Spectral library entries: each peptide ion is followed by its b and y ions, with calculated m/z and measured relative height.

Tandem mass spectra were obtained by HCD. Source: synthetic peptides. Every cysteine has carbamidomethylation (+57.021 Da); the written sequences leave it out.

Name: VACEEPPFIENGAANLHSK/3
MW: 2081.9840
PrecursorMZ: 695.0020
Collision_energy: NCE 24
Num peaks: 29
147.113 4 y1
171.113 10 b2
234.145 3 y2
331.143 12 b3
371.204 3 y3
399.217 3 y8++
456.238 2 y9++
460.186 4 b4
484.288 2 y4
520.760 2 y10++
577.302 4 y11++
589.229 12 b5
598.331 1 y5
669.368 7 y6
686.281 2 b6
699.362 5 y13++
740.405 5 y7
747.889 100 y14++
797.426 7 y8
812.410 9 y15++
876.931 13 y16++
911.469 8 y9
925.431 2 b17++
930.403 11 b8
956.947 21 y17++
992.465 8 y18++
1040.512 8 y10
1043.487 2 b9
1153.596 4 y11

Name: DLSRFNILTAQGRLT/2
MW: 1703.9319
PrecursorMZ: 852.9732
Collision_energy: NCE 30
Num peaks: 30
229.118 3 b2
233.150 2 y2
316.150 1 b3
389.251 1 y3
423.727 1 b7++
446.272 4 y4
472.251 6 b4
480.269 1 b8++
530.793 1 b9++
574.331 3 y5
619.320 1 b5
645.368 4 y6
658.852 1 b12++
695.402 2 y12++
733.363 2 b6
736.902 32 b13++
738.918 4 y13++
746.416 9 y7
793.444 12 b14++
795.460 100 y14++
846.447 5 b7
859.500 11 y8
959.531 6 b8
972.584 3 y9
1060.579 4 b9
1086.627 5 y10
1131.616 4 b10
1233.695 5 y11
1259.674 3 b11
1316.696 1 b12

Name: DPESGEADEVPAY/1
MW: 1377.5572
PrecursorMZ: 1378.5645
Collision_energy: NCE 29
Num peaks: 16
182.081 1 y1
213.087 4 b2
253.118 1 y2
342.130 14 b3
350.171 26 y3
429.162 14 b4
449.239 6 y4
486.183 8 b5
615.226 44 b6
686.263 57 b7
801.290 32 b8
930.332 100 b9
1029.401 97 b10
1126.453 1 b11
1197.491 2 b12
1263.538 1 y12

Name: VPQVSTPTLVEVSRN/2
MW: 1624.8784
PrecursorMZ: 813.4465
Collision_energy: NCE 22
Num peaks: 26
197.128 8 b2
289.162 2 y2
325.187 27 b3
376.194 8 y3
424.255 39 b4
475.262 5 y4
507.783 2 y9++
511.287 15 b5
558.306 1 y10++
604.305 13 y5
612.335 22 b6
703.373 7 y6
715.386 19 y13++
747.420 10 b14++
763.912 100 y14++
810.436 1 b8
816.457 2 y7
923.520 4 b9
1014.558 54 y9
1022.588 5 b10
1115.605 15 y10
1151.631 2 b11
1202.638 37 y11
1250.699 3 b12
1301.706 12 y12
1429.765 8 y13